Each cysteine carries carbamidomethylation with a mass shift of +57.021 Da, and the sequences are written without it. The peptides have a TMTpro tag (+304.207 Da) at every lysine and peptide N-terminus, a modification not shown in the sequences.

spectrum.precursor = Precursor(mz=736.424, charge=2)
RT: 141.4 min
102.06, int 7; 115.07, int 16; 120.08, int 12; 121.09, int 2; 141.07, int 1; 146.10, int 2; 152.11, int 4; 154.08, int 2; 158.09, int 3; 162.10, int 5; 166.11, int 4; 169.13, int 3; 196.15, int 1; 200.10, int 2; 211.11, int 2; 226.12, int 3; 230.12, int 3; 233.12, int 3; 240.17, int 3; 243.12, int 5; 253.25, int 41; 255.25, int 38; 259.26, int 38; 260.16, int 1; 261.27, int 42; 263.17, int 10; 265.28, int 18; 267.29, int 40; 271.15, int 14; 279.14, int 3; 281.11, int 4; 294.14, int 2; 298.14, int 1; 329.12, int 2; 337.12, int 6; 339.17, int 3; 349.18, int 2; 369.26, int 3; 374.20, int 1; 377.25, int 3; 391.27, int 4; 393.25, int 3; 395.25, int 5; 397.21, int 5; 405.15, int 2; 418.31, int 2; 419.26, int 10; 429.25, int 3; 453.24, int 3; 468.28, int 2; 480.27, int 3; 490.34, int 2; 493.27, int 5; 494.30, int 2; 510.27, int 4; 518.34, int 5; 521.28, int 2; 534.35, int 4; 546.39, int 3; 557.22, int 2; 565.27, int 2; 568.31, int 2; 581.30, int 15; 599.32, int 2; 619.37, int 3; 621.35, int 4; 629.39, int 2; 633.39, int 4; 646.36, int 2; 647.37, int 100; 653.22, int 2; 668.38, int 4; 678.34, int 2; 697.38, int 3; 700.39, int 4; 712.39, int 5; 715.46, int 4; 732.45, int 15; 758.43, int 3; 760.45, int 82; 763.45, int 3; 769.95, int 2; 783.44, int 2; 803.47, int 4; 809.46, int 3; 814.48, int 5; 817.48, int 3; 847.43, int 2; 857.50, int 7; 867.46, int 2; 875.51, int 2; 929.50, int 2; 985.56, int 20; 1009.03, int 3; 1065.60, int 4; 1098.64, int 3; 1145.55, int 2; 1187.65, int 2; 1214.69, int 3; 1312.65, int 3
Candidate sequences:
1. NVEIPQLNQL	98%
Mods: only the fixed ones
Chemical formula: C59[13C]7H111N15[15N]2O20
Explained intensity: 35%
Cleavages seen: 7 of 9
Neutral mass: 1470.833 Da
Termini: one end was not made by the enzyme
Order not fixed by the main ion series: V2-E3, Q9-L10
Matched peaks:
mz,ion
647.37,b3
760.45,b4
985.56,b6
732.45,a4
581.30,internal PQLNQ
419.26,b1
857.50,b5
712.39,y6
391.27,a1
1098.64,b7
619.37,a3
490.34,a2
260.16,y2
374.20,y3

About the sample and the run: Origin (species): Cricetulus griseus. Conditions of this sample: run type: fraction series; strain: CHO-K1 GS; material: cells; extract: tryptic peptides, high pH reversed-phase fraction; fraction: fraction 2. The peptides come from proteins digested with trypsin. Instrument for these spectra: timsTOF Pro.